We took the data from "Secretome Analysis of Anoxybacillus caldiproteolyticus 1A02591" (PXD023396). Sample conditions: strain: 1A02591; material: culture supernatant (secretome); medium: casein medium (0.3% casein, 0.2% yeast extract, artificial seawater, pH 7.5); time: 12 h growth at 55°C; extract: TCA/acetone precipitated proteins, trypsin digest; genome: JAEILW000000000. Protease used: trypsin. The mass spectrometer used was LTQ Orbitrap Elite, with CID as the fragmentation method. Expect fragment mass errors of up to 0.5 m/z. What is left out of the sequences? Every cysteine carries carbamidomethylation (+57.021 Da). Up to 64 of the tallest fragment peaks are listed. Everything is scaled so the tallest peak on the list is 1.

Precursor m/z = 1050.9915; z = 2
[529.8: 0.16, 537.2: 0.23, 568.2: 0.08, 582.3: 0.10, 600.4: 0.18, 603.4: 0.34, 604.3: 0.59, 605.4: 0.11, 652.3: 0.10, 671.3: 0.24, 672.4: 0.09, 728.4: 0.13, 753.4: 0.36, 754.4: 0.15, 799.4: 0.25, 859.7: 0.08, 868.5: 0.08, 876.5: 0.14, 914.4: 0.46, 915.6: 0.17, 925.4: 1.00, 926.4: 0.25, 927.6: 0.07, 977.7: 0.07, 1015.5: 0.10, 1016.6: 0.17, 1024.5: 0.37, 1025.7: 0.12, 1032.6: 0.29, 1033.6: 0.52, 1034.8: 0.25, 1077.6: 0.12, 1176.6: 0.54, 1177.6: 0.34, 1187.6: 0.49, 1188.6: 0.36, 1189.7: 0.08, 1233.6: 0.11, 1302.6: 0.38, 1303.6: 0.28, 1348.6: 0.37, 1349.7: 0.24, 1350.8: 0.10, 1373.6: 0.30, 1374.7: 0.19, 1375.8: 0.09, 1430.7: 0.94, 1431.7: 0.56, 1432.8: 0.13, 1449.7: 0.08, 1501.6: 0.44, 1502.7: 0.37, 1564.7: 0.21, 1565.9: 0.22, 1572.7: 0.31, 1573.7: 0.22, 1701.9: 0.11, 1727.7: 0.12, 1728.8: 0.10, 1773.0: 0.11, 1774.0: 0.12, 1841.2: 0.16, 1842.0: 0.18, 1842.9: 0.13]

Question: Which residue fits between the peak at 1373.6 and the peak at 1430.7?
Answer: Gap: 57.1 | Match: glycine (G) | Residue mass: 57.0

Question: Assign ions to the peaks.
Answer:
537.2 → y4
652.3 → y5 +D
753.4 → y6 +T
868.5 → y7 +D
925.4 → y8 +G
1024.5 → y9 +V
1187.6 → y10 +Y
1302.6 → y11 +D
1373.6 → y12 +A
1430.7 → y13 +G
1501.6 → y14 +A
1572.7 → y15 +A
1701.9 → y16 +E
1015.5 → y19 2+ +KEA
600.4 → b6
671.3 → b7 +A
728.4 → b8 +G
799.4 → b9 +A
914.4 → b10 +D
1077.6 → b11 +Y
1176.6 → b12 +V
1233.6 → b13 +G
1348.6 → b14 +D
1449.7 → b15 +T
1564.7 → b16 +D
1727.7 → b17 +Y
977.7 → b19 2+ +IN
582.3 → b6-H2O
672.4 → b7 M+1
754.4 → y6 M+1
926.4 → y8 M+1
1177.6 → b12 M+1
1188.6 → y10 M+1
1303.6 → y11 M+1
1349.7 → b14 M+1
1374.7 → y12 M+1
1431.7 → y13 M+1
1502.7 → y14 M+1
1565.9 → b16 M+1
1573.7 → y15 M+1
1728.8 → b17 M+1

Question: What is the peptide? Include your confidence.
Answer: AKEAEAAGADYVGDTDYINK
P(correct): 99%

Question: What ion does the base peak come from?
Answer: m/z: 925.4 | Ion: y8 | Description: the last 8 residues (GDTDYINK), charge 1+

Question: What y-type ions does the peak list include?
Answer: y4, y5, y6, y7, y8, y9, y10, y11, y12, y13, y14, y15, y16 and y19.